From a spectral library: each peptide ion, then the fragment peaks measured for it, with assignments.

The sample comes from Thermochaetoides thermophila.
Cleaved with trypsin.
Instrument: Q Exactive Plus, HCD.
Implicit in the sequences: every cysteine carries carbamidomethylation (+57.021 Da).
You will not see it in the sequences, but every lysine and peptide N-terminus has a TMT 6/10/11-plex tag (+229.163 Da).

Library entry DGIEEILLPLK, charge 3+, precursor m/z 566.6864
102.055 | 2 "imm E";
120.080 | 1;
173.466 | 2;
183.149 | 5 "LP-CO internal";
199.180 | 1;
211.144 | 2 "LP internal";
230.170 | 4 "whole tag";
241.081 | 1 "EE-H2O internal";
257.112 | 8;
259.092 | 2 "EE internal";
293.709 | 22 "y3²⁺";
322.675 | 2;
350.251 | 2 "y4²⁺";
370.196 | 6;
375.272 | 1;
376.275 | 30 "y1";
387.196 | 5;
402.217 | 1 "b2";
443.738 | 2;
475.343 | 4;
487.307 | 1 "a3";
489.359 | 16 "y2";
515.302 | 8 "b3";
517.265 | 3;
546.380 | 5;
568.400 | 1 "y3-H2O";
585.409 | 4;
586.411 | 100 "y3";
588.303 | 2;
617.417 | 8;
644.344 | 13 "b4";
699.495 | 13 "y4";
745.392 | 4 "a5";
764.486 | 5;
772.382 | 3;
773.386 | 78 "b5";
812.580 | 3 "y5";
858.475 | 6 "a6";
885.469 | 3;
886.470 | 61 "b6";
971.559 | 2 "a7";
998.555 | 1;
999.554 | 34 "b7";
1112.637 | 5 "b8"
Confidence: 99%

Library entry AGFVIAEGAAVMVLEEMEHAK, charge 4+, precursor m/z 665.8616
120.080 | 29 "imm F";
136.075 | 12;
140.143 | 9;
173.464 | 100;
173.474 | 29;
201.087 | 9;
230.169 | 15 "whole tag";
248.180 | 15;
252.025 | 9;
258.108 | 11 "AEG internal";
359.228 | 18;
376.275 | 52 "y1";
394.746 | 33;
396.560 | 11;
414.752 | 9;
420.179 | 9;
447.310 | 9 "y2";
487.778 | 24;
523.298 | 12;
604.365 | 59 "b4";
607.329 | 9;
608.315 | 21 "y8²⁺";
619.395 | 9;
630.653 | 10;
638.399 | 11;
655.734 | 10;
658.358 | 13;
668.380 | 11;
701.602 | 9;
713.414 | 15 "y4";
717.448 | 48 "b5";
723.367 | 28 "y10²⁺";
747.425 | 14;
772.905 | 15 "y11²⁺";
788.489 | 16 "b6";
803.956 | 9;
808.919 | 13;
812.419 | 10;
844.454 | 26 "y5";
872.953 | 12;
928.850 | 10;
939.499 | 11;
952.589 | 11;
953.766 | 10;
971.506 | 10;
973.485 | 15 "y6";
975.494 | 10;
1102.542 | 17 "y7";
1123.831 | 10;
1142.828 | 9;
1154.097 | 9;
1163.578 | 9;
1172.593 | 10;
1215.630 | 12 "y8";
1403.674 | 9;
1563.676 | 11;
1624.101 | 10;
1676.848 | 10;
1798.805 | 9;
1888.292 | 9;
1897.115 | 11;
1931.963 | 32;
1946.756 | 10;
1950.427 | 11
Confidence: 99%

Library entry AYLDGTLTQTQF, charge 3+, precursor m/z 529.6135
119.081 | 8;
120.080 | 54 "imm F";
166.086 | 52 "y1";
184.096 | 7;
187.144 | 5 "TL-CO internal";
195.076 | 9;
212.102 | 14 "TQ-H2O internal";
213.087 | 6;
215.138 | 6 "TL internal";
228.097 | 8;
229.117 | 6 "LD internal";
230.113 | 38 "TQ internal";
230.170 | 9 "whole tag";
231.112 | 14;
247.128 | 12;
276.133 | 13 "y2-H2O";
277.117 | 22 "y2-NH3";
294.144 | 5 "y2";
301.206 | 25 "b1";
313.150 | 14 "TQT-H2O internal";
331.160 | 8 "TQT internal";
376.275 | 6;
393.720 | 10;
395.192 | 6 "y3";
402.725 | 8;
416.722 | 6;
431.791 | 6;
436.275 | 11 "a2";
444.300 | 6;
450.262 | 9;
459.267 | 31;
464.269 | 100 "b2";
473.265 | 7;
489.304 | 6;
514.783 | 11;
523.789 | 10;
527.374 | 12;
539.828 | 15;
549.360 | 8 "a3";
557.385 | 6;
576.849 | 7;
577.100 | 9;
577.353 | 56 "b3";
596.369 | 8;
640.458 | 14;
642.401 | 22;
657.485 | 6;
682.394 | 23;
686.426 | 8;
692.380 | 60 "b4";
749.402 | 47 "b5";
794.533 | 9;
804.445 | 6;
806.421 | 9;
811.560 | 7;
822.455 | 15 "a6";
832.439 | 42 "b6-H2O";
850.449 | 50 "b6";
917.529 | 6;
927.530 | 7;
945.523 | 13 "b7-H2O";
963.533 | 14 "b7";
1028.560 | 5;
1046.571 | 11 "b8-H2O"
Confidence: 99%

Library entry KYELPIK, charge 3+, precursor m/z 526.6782
110.071 | 7;
136.075 | 8 "imm Y";
149.537 | 5;
149.544 | 7;
149.550 | 6;
149.557 | 21;
149.564 | 6;
149.570 | 7;
149.576 | 5;
173.467 | 11;
175.118 | 6;
183.148 | 3;
230.169 | 20 "whole tag";
248.180 | 9;
280.219 | 5;
293.708 | 9 "y3²⁺";
294.217 | 6 "b1²⁺";
361.750 | 6;
375.748 | 4 "b2²⁺";
376.274 | 33 "y1";
426.271 | 21;
439.769 | 5;
440.269 | 66 "b3²⁺";
445.257 | 4;
473.327 | 4;
478.261 | 13;
482.813 | 19;
485.957 | 7;
489.358 | 10 "y2";
496.811 | 34 "b4²⁺";
501.304 | 5;
505.316 | 3;
509.803 | 4;
510.054 | 5;
520.677 | 3 "precursor-H2O³⁺";
545.337 | 5 "b5²⁺";
557.845 | 10;
571.791 | 5;
586.411 | 59 "y3";
587.882 | 3;
601.879 | 8 "b6²⁺";
606.366 | 6;
610.887 | 4;
644.380 | 4;
674.935 | 7;
689.371 | 3;
699.495 | 13 "y4";
702.946 | 4;
703.446 | 5;
708.413 | 3;
710.449 | 13;
710.950 | 40;
711.955 | 77;
712.455 | 100;
725.415 | 3;
828.540 | 6 "y5";
837.496 | 3;
838.498 | 4;
879.531 | 12 "b3";
964.619 | 3 "a4";
991.604 | 6 "y6";
992.612 | 17 "b4";
1267.788 | 5;
1269.784 | 6
Confidence: 99%